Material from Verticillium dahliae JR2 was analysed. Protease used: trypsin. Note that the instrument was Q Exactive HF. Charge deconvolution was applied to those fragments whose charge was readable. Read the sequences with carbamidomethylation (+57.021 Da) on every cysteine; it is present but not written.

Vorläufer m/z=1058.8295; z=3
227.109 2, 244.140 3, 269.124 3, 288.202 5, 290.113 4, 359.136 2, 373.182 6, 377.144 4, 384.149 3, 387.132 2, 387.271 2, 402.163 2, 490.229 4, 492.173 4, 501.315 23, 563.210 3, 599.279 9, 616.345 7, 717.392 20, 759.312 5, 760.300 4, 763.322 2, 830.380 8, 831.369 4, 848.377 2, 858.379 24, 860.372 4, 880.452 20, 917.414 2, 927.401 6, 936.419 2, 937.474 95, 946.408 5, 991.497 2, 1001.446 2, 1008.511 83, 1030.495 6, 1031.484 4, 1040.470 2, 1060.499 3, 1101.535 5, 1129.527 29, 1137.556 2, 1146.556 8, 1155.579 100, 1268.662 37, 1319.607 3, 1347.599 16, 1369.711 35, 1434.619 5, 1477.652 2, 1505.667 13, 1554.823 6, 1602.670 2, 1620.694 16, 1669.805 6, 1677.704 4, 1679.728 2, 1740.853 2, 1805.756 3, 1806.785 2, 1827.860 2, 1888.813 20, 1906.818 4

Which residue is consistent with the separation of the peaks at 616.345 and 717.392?
The distance between the peaks is 101.047, which fits the residue mass of threonine (T), 101.048.

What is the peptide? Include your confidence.
SREPECVSLAW(+31.99)SADGQTLFAGYTDNVIR
P(correct): 90%

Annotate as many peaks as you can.
y10 (1155.579), y8 (937.474), y9 (1008.511), y11 (1268.662), y12 (1369.711), b10 (1129.527), b7 (858.379), y4 (501.315), y6 (717.392), b17-H2O (1888.813), y7 (880.452), b11 (1347.599), b14 (1620.694), b13 (1505.667), b5 (599.279), a7 (830.380), y5 (616.345), b3 (373.182), y15 (1669.805), b8-H2O (927.401), b6 (759.312), b12 (1434.619), y2 (288.202), a10 (1101.535), b15 (1677.704), internal W(+31.99)SAD (492.173), internal AW(+31.99) (290.113), b17 (1906.818), internal SLAW(+31.99) (490.229), internal AW(+31.99)S (377.144), a11 (1319.607), b16 (1805.756), b2 (244.140), internal AW(+31.99)S-H2O (359.136), internal PEC (387.132), y3 (387.271), b4-NH3 2+ (227.109), y16 (1740.853), internal DGQT (402.163), y10-H2O (1137.556), b18-H2O 2+ (1001.446), b9-H2O (1040.470), b14-H2O (1602.670)